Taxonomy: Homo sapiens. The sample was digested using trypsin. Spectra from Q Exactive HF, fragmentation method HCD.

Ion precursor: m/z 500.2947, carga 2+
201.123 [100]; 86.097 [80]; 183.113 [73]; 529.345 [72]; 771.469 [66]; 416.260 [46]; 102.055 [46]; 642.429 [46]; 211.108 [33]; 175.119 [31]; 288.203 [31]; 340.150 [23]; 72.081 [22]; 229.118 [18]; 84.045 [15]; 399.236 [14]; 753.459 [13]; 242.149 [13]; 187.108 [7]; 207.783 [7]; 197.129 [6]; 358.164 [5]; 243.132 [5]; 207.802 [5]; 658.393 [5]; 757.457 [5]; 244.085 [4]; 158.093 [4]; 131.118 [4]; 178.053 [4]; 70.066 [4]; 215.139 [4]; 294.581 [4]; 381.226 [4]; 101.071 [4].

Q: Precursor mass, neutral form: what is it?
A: Using (m/z − 1.00728) × 2, the mass is 998.575 Da.

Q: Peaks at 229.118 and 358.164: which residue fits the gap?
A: Peak-to-peak difference 129.046; matches glutamate (E), residue mass 129.043.

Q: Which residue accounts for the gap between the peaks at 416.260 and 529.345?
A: The observed gap, 113.085, agrees with the residue mass of leucine or isoleucine (L/I), 113.084.

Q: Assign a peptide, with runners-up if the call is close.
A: EVELLQLR
Conf.: very strong, 99%

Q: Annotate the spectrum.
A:
m/z 72.08: V immonium
m/z 84.05: E-H2O immonium
m/z 86.10: L/I immonium
m/z 101.07: Q immonium
m/z 102.06: a1
m/z 158.09: y1-NH3
m/z 175.12: y1
m/z 201.12: a2
m/z 211.11: b2-H2O
m/z 215.14: int EL-CO
m/z 229.12: b2
m/z 242.15: int LQ
m/z 243.13: int EL
m/z 288.20: y2
m/z 340.15: b3-H2O
m/z 358.16: b3
m/z 399.24: y3-NH3
m/z 416.26: y3
m/z 529.35: y4
m/z 642.43: y5
m/z 753.46: y6-H2O
m/z 771.47: y6

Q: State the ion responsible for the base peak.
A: m/z 201.123 is a2: the first 2 residues (EV), charge 1+, minus CO.

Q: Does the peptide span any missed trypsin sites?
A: None.

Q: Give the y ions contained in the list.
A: y1, y2, y3, y4, y5 and y6.